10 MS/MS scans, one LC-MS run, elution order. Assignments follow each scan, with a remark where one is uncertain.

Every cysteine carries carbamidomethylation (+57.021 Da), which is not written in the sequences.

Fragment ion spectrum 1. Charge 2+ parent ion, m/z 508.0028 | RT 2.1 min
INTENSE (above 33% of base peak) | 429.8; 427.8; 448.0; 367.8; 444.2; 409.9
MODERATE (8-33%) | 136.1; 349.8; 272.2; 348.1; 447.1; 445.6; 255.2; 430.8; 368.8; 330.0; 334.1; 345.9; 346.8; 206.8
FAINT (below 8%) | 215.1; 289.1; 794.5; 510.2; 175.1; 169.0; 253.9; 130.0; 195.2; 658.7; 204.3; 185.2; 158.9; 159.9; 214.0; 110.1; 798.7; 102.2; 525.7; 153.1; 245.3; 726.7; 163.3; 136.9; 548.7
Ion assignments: none
Match: unassigned

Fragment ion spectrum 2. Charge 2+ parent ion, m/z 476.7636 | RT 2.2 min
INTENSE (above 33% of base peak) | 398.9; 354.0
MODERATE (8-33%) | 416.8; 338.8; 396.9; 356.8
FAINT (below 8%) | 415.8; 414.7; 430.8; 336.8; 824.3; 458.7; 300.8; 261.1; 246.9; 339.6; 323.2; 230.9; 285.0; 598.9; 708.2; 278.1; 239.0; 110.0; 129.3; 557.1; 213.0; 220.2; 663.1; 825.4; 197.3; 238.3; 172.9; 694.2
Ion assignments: none
Match: no confident match

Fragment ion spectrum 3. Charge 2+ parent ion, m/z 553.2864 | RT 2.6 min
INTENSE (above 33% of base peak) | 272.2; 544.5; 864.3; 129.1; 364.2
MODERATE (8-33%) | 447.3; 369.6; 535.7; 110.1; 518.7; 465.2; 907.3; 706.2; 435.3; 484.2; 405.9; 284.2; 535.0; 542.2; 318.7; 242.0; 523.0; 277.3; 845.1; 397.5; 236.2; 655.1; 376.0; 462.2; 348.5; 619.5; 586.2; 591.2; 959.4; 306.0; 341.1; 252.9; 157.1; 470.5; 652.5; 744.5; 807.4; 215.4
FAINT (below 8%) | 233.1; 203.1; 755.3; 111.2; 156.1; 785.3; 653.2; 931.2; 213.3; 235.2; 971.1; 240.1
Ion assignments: none
Match: unassigned

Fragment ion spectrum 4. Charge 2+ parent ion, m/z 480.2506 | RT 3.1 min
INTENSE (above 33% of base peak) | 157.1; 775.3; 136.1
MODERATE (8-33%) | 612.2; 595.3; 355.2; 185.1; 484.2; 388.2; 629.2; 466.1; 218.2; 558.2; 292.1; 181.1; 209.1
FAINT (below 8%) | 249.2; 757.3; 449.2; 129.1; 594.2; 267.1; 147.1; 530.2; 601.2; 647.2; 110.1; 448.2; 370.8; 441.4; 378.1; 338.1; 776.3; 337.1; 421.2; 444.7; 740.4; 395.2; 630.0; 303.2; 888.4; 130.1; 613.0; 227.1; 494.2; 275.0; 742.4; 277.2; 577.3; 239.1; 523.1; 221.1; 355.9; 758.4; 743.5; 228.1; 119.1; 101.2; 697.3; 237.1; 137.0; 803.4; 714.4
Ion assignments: 110.1 (imm. H), 129.1 (y1-H2O), 136.1 (imm. Y), 147.1 (y1), 157.1 (a2), 185.1 (b2), 218.2 (y2), 337.1 (y3-H2O), 338.1 (y3-NH3), 355.2 (y3), 388.2 (y6^2+), 444.7 (y7^2+), 466.1 (y4-H2O), 484.2 (y4), 594.2 (y5-H2O), 595.3 (y5-NH3), 612.2 (y5), 742.4 (b6), 743.5 (b6 isotope), 757.3 (y6-H2O), 775.3 (y6), 776.3 (y6 isotope), 888.4 (y7)
Match: ALYQEHAK (prob. 98%)
Precursor error: -0.6 ppm

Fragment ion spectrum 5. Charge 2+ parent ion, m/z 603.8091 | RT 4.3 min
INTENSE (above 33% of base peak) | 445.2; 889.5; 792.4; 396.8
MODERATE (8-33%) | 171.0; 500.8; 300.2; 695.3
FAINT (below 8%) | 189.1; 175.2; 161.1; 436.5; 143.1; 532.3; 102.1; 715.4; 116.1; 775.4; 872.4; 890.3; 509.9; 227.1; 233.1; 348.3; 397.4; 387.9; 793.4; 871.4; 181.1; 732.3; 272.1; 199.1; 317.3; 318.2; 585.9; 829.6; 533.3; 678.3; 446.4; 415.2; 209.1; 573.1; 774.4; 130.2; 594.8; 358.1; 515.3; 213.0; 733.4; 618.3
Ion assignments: 161.1 (a2), 171.0 (b2-H2O), 175.2 (y1), 189.1 (b2), 300.2 (b3-NH3), 397.4 (y7^2+), 500.8 (y9-H2O^2+), 509.9 (y9^2+), 775.4 (y7-H2O), 872.4 (y8-H2O)
Match: TSQPSAYISPR (prob. 85%)
Precursor error: -0.3 ppm

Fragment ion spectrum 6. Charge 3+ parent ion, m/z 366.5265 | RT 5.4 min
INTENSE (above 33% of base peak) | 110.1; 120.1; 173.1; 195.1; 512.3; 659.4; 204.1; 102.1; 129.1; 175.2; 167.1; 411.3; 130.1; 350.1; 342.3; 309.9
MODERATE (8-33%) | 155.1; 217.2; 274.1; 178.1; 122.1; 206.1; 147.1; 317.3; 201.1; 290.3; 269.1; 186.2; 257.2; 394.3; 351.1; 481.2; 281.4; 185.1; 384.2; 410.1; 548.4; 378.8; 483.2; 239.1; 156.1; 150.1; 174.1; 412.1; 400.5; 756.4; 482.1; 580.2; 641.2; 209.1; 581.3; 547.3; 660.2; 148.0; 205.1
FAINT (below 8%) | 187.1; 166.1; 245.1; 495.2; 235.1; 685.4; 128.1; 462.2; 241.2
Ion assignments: 110.1 (imm. H), 120.1 (imm. F), 167.1 (a2), 175.2 (y1), 195.1 (b2), 206.1 (y3^2+), 274.1 (y2), 342.3 (b3), 378.8 (y6^2+), 411.3 (y3), 412.1 (y3 isotope), 462.2 (b8^2+), 512.3 (y4), 659.4 (y5), 660.2 (y5 isotope), 756.4 (y6)
Match: GHFPFTHVR (prob. 95%)
Precursor error: +0.9 ppm

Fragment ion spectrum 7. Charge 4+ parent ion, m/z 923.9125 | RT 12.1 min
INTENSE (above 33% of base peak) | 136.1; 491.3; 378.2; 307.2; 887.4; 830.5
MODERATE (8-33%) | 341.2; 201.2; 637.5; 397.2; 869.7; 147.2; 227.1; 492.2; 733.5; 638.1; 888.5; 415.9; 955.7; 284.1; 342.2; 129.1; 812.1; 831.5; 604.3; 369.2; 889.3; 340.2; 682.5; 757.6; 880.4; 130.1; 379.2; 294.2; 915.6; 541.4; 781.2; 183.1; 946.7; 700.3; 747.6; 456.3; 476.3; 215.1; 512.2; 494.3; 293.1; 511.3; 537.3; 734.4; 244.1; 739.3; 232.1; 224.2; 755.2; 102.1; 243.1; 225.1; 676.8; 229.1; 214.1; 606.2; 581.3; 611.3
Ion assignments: 129.1 (y1-H2O), 136.1 (imm. Y), 147.2 (y1), 284.1 (b3), 307.2 (y2), 378.2 (y3), 397.2 (b4), 415.9 (y7^2+), 491.3 (y4), 492.2 (y4 isotope), 512.2 (b5), 604.3 (y5), 637.5 (b17^3+), 733.5 (y6), 734.4 (y6 isotope), 747.6 (b13^2+), 755.2 (b7), 812.1 (b14^2+), 830.5 (y7), 831.5 (y7 isotope), 887.4 (y8), 888.5 (y8 isotope), 955.7 (b17^2+)
Match: [-17.0265]-QTALDNEKDRDSHEDGDYYEVDINGPEILACK (prob. 98%)
Precursor error: -0.3 ppm

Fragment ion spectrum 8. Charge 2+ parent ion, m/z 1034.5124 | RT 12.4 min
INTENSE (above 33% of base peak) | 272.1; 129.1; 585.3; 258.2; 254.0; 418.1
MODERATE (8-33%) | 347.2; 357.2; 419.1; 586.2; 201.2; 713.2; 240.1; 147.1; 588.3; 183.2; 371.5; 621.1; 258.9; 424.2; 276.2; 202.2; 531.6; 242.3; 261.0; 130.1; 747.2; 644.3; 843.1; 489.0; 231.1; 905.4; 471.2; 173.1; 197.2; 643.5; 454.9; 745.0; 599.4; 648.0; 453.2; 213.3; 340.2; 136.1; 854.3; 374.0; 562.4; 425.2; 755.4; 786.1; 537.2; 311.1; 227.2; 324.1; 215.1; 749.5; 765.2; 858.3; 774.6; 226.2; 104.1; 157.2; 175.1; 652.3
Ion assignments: 104.1 (imm. M), 129.1 (y1-H2O), 136.1 (imm. Y), 147.1 (y1), 173.1 (a2), 183.2 (b2-H2O), 201.2 (b2), 258.2 (y2-H2O), 272.1 (b3), 276.2 (y2), 347.2 (y3), 357.2 (a4), 418.1 (y4), 644.3 (y6), 755.4 (y7-H2O)
Match: EAAIKEETEYMELLAAEK (prob. 95%)
Precursor error: +1.0 ppm

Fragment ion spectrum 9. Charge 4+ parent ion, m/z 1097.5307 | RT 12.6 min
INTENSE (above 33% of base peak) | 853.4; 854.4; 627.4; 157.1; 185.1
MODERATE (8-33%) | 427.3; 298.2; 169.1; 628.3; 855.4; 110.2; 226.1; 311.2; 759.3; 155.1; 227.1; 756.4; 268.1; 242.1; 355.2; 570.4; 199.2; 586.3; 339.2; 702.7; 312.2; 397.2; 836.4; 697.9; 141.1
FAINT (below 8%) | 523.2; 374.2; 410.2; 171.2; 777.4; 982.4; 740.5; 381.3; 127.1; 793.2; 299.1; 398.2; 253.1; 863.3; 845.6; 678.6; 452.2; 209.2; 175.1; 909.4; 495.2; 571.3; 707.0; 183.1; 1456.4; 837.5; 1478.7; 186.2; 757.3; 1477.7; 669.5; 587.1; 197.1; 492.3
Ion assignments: 157.1 (y1-H2O), 175.1 (y1), 427.3 (b7^2+), 495.2 (b4-H2O), 756.4 (b6), 757.3 (b6 isotope), 836.4 (y7-H2O or b7-NH3), 853.4 (b7), 982.4 (b8)
Match: RVKEENPEM[+15.9949]VVNASNIPEQIQSLSVQDSQGLPNASEDYR (prob. 40%)

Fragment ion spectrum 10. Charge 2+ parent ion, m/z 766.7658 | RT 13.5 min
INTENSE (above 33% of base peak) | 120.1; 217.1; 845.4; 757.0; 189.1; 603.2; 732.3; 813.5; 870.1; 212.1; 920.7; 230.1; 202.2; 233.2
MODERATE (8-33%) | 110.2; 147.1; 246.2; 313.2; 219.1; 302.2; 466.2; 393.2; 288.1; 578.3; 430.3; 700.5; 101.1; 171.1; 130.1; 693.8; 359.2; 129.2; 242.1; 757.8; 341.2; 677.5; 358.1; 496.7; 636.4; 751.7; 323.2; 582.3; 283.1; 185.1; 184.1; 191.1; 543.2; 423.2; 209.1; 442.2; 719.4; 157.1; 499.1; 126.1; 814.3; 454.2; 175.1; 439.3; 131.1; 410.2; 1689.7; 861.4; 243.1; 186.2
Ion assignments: none
Match: unassigned

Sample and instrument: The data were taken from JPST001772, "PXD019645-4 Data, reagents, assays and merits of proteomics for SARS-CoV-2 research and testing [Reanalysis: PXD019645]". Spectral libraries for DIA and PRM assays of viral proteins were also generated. Cell lysates digested, fractionated, analysed by LC-MS/MS on an Orbitrap Fusion Lumos. Protease: trypsin. The instrument used was Orbitrap Fusion Lumos. Fragment masses are of low resolution, good to about 0.5 m/z.